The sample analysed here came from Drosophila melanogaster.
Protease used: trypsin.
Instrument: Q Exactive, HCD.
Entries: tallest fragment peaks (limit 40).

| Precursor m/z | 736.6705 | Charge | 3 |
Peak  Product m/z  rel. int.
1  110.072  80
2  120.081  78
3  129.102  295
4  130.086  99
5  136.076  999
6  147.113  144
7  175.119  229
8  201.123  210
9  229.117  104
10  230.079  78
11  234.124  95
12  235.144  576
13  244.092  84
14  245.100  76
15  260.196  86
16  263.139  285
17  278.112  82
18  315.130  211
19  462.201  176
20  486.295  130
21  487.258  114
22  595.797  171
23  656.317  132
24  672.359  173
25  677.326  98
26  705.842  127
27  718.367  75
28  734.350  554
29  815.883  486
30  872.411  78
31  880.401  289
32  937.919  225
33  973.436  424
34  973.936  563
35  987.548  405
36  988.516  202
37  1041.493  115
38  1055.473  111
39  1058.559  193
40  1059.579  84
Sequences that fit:
1. VYADEYGGYGTGSGSTRPSQR 0.99
Mods: none | Theoretical neutral mass: 2206.9879 Da | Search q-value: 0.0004 | Neutral mass: 2206.990 Da | Order taken from the database: V1-Y2, G10-R17, P18-Q20
Marked peaks:
* 175.119 = y1
* 487.258 = y4
* 595.797 = y12++
* 677.326 = y13++
* 705.842 = y14++
* 734.350 = y15++
* 815.883 = y16++
* 880.401 = y17++
* 937.919 = y18++
* 973.436 = y19++
* 263.139 = b2
* 235.144 = a2
* 278.112 = int YGG
* 136.076 = immonium Y
* 973.936 = y19++ isotope